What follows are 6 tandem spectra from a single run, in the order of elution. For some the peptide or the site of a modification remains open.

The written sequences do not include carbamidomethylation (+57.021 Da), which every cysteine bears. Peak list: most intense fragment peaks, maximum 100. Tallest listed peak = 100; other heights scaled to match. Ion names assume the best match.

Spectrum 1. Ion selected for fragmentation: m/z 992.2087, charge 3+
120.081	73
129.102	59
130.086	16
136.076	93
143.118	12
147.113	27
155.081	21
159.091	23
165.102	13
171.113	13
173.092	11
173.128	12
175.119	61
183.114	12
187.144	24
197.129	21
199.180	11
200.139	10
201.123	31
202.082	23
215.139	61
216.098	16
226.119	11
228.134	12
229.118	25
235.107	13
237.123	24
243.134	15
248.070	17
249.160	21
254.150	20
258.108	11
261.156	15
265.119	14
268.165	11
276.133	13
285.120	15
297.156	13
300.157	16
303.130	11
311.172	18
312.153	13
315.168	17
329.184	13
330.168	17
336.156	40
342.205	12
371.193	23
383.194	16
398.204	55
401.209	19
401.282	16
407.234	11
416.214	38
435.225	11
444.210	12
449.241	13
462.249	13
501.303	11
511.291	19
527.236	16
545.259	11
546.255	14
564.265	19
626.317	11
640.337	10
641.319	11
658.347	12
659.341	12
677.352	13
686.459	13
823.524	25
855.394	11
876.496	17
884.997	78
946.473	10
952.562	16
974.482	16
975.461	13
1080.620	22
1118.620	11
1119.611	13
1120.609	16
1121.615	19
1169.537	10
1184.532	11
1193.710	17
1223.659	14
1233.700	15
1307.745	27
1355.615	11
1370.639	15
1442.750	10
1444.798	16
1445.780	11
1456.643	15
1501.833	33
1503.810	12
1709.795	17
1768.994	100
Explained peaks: {"imm Y": 136.076, "internal-GI-CO": 143.118, "internal-PG": 155.081, "internal-GI": 171.113, "internal-TA": 173.092, "internal-SI-CO": 173.128, "y1": 175.119, "internal-SI-H2O": 183.114, "a2": 187.144, "b2-H2O": 197.129, "internal-NL-CO": 200.139, "internal-SI": 201.123, "internal-NS": 202.082, "b2": 215.139, "internal-TN": 216.098, "internal-NL": 228.134, "internal-EV": 229.118, "internal-AY": 235.107, "internal-IE": 243.134, "internal-QE": 258.108, "internal-IPG": 268.165, "internal-TNS-H2O": 285.120, "internal-NSI-H2O": 297.156, "internal-TNS": 303.130, "b3-H2O": 311.172, "b3-NH3": 312.153, "internal-NSI": 315.168, "b3": 329.184, "internal-SIE": 330.168, "internal-TAY": 336.156, "internal-IEV": 342.205, "internal-LQE": 371.193, "b4-H2O": 398.204, "y3": 401.282, "b4": 416.214, "internal-VTAY": 435.225, "internal-NSIE": 444.210, "internal-TAYI": 449.241, "internal-PGIGH": 462.249, "b5-H2O": 511.291, "b6-H2O": 640.337, "b6-NH3": 641.319, "b6": 658.347, "y6": 686.459, "y7": 823.524, "y16-NH3 2+": 876.496, "y16 2+": 884.997, "y8": 952.562, "y9": 1080.620, "y10": 1193.710, "y11": 1307.745, "y12": 1444.798, "y13": 1501.833, "y16": 1768.994}
Candidate: LTNSIEVTAYIPGIGHNLQEHSVVLIR isolated at M+1
Estimated confidence: firm, 99%
Calculated monoisotopic mass: 2972.6084 Da

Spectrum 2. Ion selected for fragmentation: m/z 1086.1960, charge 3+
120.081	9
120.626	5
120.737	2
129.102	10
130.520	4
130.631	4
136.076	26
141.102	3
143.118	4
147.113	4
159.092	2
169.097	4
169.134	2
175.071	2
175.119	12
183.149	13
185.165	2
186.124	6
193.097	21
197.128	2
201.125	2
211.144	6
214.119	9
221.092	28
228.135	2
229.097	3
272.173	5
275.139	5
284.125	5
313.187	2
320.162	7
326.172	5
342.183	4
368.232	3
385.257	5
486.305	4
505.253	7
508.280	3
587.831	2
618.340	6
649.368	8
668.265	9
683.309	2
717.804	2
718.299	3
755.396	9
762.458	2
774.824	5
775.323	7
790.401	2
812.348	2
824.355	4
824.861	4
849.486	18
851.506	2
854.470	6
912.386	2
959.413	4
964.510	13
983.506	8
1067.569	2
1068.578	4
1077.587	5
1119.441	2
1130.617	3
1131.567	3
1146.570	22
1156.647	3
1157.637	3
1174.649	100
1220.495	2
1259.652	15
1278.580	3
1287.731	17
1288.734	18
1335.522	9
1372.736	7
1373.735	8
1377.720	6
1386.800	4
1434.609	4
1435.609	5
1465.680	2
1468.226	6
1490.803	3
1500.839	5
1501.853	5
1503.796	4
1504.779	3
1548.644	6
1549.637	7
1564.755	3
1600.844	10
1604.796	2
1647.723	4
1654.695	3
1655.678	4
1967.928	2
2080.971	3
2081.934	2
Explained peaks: {"imm F": 120.081, "imm Y": 136.076, "internal-PA-CO": 141.102, "internal-PA": 169.097, "internal-VP-CO": 169.134, "y1": 175.119, "internal-IP-CO": 183.149, "a2": 193.097, "internal-VP": 197.128, "internal-SI": 201.125, "internal-IP": 211.144, "b2": 221.092, "internal-PAD": 284.125, "b3": 320.162, "internal-PID": 326.172, "y3-NH3": 368.232, "y3": 385.257, "y4": 486.305, "y10 2+": 587.831, "y5": 649.368, "internal-PADENR": 683.309, "y6": 762.458, "y7": 849.486, "y8": 964.510, "y9": 1077.587, "y10-H2O": 1156.647, "y10-NH3": 1157.637, "y10": 1174.649, "b11": 1278.580, "y11": 1287.731, "y11 iso1": 1288.734, "y12": 1386.800, "y25 2+": 1468.226, "y13": 1501.853, "b14": 1654.695}
Candidate: GYVPADENREFCTDVN[Deamidated]VIPIDSIYTPIR isolated at M+2
Estimated confidence: fair, 75%
Lower-ranked matches: GYVPADEN[Deamidated]REFCTDVNVIPIDSIYTPIR isolated at M+2 - speculative, 15%; other - speculative, 10%

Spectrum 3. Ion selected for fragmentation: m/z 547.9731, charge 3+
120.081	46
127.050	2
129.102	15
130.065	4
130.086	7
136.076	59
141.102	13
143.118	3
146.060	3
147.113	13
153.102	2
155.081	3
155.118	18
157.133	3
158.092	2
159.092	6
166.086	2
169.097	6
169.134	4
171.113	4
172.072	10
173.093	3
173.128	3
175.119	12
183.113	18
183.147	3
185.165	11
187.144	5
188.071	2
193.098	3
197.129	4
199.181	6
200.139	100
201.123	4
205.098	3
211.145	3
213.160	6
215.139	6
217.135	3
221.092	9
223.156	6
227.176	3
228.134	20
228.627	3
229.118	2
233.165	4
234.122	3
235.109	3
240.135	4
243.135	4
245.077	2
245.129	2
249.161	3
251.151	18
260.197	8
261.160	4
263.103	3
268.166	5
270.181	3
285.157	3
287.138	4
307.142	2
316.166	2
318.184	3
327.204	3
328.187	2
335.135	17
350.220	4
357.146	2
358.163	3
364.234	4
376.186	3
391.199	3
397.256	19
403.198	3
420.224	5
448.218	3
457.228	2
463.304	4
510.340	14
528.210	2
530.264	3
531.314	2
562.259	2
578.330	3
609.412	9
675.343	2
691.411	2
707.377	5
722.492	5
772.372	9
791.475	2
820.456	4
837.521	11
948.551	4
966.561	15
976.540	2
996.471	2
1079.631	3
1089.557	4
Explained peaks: {"y1-H2O": 129.102, "y1-NH3": 130.086, "imm Y": 136.076, "y1": 147.113, "internal-GN": 172.072, "internal-LV-CO": 185.165, "internal-YG-CO": 193.098, "a2": 200.139, "internal-DL-CO": 201.123, "internal-LV": 213.160, "internal-IE-CO": 215.139, "internal-YG": 221.092, "internal-IH-CO": 223.156, "b2": 228.134, "internal-DL": 229.118, "internal-IE": 243.135, "internal-ED": 245.077, "internal-IH": 251.151, "y2": 260.197, "internal-GNI": 285.157, "internal-DLV": 328.187, "internal-YGN": 335.135, "internal-VIH": 350.220, "internal-IED": 358.163, "internal-IHI": 364.234, "b3": 391.199, "y3": 397.256, "a4": 420.224, "b4": 448.218, "internal-EDLV": 457.228, "internal-LVIH": 463.304, "y4": 510.340, "y9-H2O 2+": 531.314, "b5": 562.259, "y5": 609.412, "b6": 675.343, "y6": 722.492, "y7": 837.521, "y8-H2O": 948.551, "y8": 966.561, "y9": 1079.631}
Candidate: NIYGNIEDLVIHIK isolated at M+1
Estimated confidence: firm, 99%
Calculated monoisotopic mass: 1639.8934 Da; Protein match: Alkylglycerone-phosphate synthase (AGPS, F1P5J7)

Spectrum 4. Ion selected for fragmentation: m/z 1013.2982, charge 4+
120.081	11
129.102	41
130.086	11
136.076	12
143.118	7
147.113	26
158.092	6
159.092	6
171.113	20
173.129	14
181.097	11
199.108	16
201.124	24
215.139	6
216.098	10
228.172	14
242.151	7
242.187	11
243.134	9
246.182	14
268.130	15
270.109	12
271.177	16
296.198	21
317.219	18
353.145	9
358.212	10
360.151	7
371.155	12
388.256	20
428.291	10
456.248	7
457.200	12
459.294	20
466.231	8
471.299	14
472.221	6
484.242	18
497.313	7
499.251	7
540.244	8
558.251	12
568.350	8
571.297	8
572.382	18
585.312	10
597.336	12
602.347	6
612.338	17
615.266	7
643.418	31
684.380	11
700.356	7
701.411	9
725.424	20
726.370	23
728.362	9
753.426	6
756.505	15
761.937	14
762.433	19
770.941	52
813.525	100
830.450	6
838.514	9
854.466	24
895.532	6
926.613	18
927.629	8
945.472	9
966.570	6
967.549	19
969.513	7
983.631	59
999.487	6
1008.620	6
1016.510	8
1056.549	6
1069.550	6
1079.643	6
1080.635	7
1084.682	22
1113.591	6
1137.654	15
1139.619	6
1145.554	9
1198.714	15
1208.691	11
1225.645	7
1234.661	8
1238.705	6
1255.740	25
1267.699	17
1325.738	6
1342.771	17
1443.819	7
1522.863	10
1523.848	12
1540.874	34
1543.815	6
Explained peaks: {"y1-H2O": 129.102, "y1-NH3": 130.086, "internal-GI-CO": 143.118, "y1": 147.113, "internal-GI": 171.113, "a2": 173.129, "internal-PT-H2O": 181.097, "internal-PT": 199.108, "b2": 201.124, "internal-TI": 215.139, "internal-NT": 216.098, "y2-H2O": 228.172, "internal-AGI": 242.151, "internal-LK": 242.187, "internal-IE": 243.134, "y2": 246.182, "internal-PGD": 270.109, "b3-H2O": 296.198, "y3": 317.219, "internal-TSGN": 360.151, "internal-PGDT": 371.155, "y4": 388.256, "y5": 459.294, "internal-PGDTI": 484.242, "internal-PTSGNT": 558.251, "y6": 572.382, "y7": 643.418, "y8": 756.505, "y17-H2O 2+": 761.937, "y17-NH3 2+": 762.433, "y17 2+": 770.941, "y9": 813.525, "y10": 926.613, "y11": 983.631, "y12": 1084.682, "y13": 1198.714, "y14-NH3": 1238.705, "y14": 1255.740, "y15-NH3": 1325.738, "y15": 1342.771, "y16": 1443.819, "y17-H2O": 1522.863, "y17-NH3": 1523.848, "y17": 1540.874}
Candidate: ISLRMVEDAERAGILKPGDTIIEPTSGNTGIGLALAAAVK isolated at M+2
Estimated confidence: good, 90%
Calculated monoisotopic mass: 4047.2038 Da; Protein match: Cystathionine beta-synthase (CBS, A0A8V0Y6C9)

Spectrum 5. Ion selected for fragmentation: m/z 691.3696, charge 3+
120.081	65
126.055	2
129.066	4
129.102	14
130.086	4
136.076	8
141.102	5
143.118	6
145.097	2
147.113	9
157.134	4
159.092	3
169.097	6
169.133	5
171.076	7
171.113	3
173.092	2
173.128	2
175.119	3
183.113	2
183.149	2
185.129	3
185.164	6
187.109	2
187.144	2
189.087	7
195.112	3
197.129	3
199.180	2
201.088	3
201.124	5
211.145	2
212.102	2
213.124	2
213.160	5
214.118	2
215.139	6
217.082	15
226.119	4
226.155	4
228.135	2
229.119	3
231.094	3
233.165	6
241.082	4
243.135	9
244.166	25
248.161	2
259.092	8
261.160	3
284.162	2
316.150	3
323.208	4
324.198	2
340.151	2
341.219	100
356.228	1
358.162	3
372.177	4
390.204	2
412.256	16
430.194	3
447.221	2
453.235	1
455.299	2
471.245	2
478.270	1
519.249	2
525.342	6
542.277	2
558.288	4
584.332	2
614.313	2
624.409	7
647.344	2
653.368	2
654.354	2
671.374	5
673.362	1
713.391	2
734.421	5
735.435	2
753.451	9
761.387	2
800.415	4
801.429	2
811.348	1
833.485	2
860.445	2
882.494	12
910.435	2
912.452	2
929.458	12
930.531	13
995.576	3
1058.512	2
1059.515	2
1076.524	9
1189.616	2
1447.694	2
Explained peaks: {"imm F": 120.081, "y1-H2O": 129.102, "y1-NH3": 130.086, "internal-AP-CO": 141.102, "y1": 147.113, "internal-LA-CO": 157.134, "internal-AP": 169.097, "y3 2+": 171.113, "internal-LA": 185.129, "internal-VL-CO": 185.164, "a2": 189.087, "internal-PP": 195.112, "internal-EV-CO": 201.124, "internal-VL": 213.160, "internal-VN": 214.118, "internal-IE-CO": 215.139, "b2": 217.082, "y2-H2O": 226.155, "internal-EV": 229.119, "internal-FL-CO": 233.165, "internal-EE-H2O": 241.082, "internal-IE": 243.135, "y2": 244.166, "internal-EE": 259.092, "internal-FL": 261.160, "b3": 316.150, "y3-H2O": 323.208, "internal-EEV-H2O": 340.151, "y3": 341.219, "internal-NKI": 356.228, "internal-EEV": 358.162, "internal-IEE": 372.177, "internal-EFL": 390.204, "y4": 412.256, "b4": 430.194, "internal-VNKI": 455.299, "internal-LEEV": 471.245, "internal-IEEF": 519.249, "y5": 525.342, "b5": 558.288, "y6": 624.409, "b6-H2O": 653.368, "b6": 671.374, "y7-H2O": 735.435, "y7": 753.451, "b7": 800.415, "y8": 882.494, "b8": 929.458, "y9": 995.576, "b9-H2O": 1058.512, "b9-H2O iso1": 1059.515, "b9": 1076.524, "b10": 1189.616, "b12": 1447.694}
Candidate: TDVNKIEEFLEEVLAPPK isolated at M+1
Estimated confidence: firm, 99%
Calculated monoisotopic mass: 2070.0885 Da; Protein match: Chloride intracellular channel 4 (CLIC4, A0A8V0Z0D3)

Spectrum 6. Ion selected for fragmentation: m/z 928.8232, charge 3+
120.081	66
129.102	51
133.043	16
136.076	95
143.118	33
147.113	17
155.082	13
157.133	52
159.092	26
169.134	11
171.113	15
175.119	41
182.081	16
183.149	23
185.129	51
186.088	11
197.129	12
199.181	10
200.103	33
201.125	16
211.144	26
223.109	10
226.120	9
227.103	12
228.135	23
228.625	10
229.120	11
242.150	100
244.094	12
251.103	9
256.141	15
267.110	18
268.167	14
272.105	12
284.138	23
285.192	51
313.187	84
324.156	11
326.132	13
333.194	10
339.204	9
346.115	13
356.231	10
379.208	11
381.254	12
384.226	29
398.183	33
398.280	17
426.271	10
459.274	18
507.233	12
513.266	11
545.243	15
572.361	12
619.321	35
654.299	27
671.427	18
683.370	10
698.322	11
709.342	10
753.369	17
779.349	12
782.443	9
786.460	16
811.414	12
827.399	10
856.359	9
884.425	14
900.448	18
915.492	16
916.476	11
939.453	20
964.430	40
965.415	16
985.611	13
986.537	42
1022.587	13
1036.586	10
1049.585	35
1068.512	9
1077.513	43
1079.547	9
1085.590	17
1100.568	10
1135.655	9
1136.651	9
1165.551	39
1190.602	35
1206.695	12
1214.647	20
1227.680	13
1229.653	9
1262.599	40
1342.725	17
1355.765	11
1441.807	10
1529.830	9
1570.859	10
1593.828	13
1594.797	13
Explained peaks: {"imm F": 120.081, "y1-H2O": 129.102, "imm C(cam)": 133.043, "y1": 147.113, "imm W": 159.092, "b2": 267.110, "y2": 333.194, "b6": 619.321, "b7": 779.349, "b9": 964.430, "y8": 1049.585, "b10": 1077.513, "b11": 1190.602, "y12-CH4SO": 1529.830, "y12": 1593.828}
Candidate: HEPVGVCGQIIPWNFPLVM[Oxidation]FIWK isolated at M+1
Estimated confidence: fair, 75%
Lower-ranked matches: other - speculative, 25%

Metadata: Proteolysis: trypsin. Tandem mass spectra were obtained on Q Exactive HF by means of HCD fragmentation.